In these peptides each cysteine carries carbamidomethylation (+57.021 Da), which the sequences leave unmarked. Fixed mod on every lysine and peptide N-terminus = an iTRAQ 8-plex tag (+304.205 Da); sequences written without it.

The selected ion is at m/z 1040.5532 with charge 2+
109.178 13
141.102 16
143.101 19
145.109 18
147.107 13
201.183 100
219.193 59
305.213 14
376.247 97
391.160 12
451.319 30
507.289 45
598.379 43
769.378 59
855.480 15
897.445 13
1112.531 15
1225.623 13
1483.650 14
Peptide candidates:
1. AMFDQSQIQEFK | very high
Mods: only the fixed ones
Calculated mass: 2079.0920 Da
Precursor error: -0.1 ppm
Intensity explained: 59%
Cleavages seen: 8 of 11
Neutral mass: 2079.092 Da
Specificity: one end was not made by the enzyme
Marked peaks: 451.319 is y1, 598.379 is y2, 855.480 is y4, 376.247 is b1, 507.289 is b2, 769.378 is b4, 897.445 is b5, 1112.531 is b7, 1225.623 is b8, 391.160 is internal FDQ, 305.213 is tag ion

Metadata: enzyme=trypsin. Instrument: Q Exactive.